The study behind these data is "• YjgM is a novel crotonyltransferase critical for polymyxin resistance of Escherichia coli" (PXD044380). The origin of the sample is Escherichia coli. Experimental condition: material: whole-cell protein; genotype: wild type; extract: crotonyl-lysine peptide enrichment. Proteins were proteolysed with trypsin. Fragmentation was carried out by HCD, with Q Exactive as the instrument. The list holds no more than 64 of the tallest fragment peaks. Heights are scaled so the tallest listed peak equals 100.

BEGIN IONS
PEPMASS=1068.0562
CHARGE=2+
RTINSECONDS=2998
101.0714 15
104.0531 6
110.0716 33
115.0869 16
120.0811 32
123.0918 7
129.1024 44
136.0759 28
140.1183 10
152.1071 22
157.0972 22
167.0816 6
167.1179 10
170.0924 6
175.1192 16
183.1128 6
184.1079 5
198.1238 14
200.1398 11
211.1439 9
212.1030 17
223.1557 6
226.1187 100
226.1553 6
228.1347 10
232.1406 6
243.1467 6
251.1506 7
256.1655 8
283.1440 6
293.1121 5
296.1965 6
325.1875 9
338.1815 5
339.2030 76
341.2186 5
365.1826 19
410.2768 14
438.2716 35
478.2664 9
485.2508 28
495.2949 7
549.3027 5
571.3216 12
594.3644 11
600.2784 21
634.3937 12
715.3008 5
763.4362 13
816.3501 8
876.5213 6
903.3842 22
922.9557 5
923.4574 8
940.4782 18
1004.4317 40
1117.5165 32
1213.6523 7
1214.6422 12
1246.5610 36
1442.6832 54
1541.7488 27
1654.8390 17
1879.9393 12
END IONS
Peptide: GVVPQLVK[Crotonyl]EITSTDDFYR - 99%
Modifications: crotonylation on K8 | Chemical formula: C97H151N23O31 | Theoretical neutral mass: 2134.0946 Da | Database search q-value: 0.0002 | Species: Escherichia coli | Neutral mass: 2134.098 Da | Order not shown by the fragments: G1-V2, P4-Q5
Ions assigned:
101.07	immonium Q
120.08	immonium F
129.10	a2
136.08	immonium Y
157.10	b2
175.12	y1
198.12	internal PQ-28
226.12	internal PQ
256.17	b3
296.20	internal VK[Crotonyl]
325.19	internal VPQ
338.18	y2
339.20	internal PQL
341.22	internal QLV
438.27	internal VPQL
485.25	y3
594.36	b6
600.28	y4
634.39	internal PQLVK[Crotonyl]
715.30	y5
763.44	internal PQLVK[Crotonyl]E
816.35	y6
903.38	y7
940.48	y15(2+)
1004.43	y8
1117.52	y9
1246.56	y10
1442.68	y11
1541.75	y12
1654.84	y13
1879.94	y15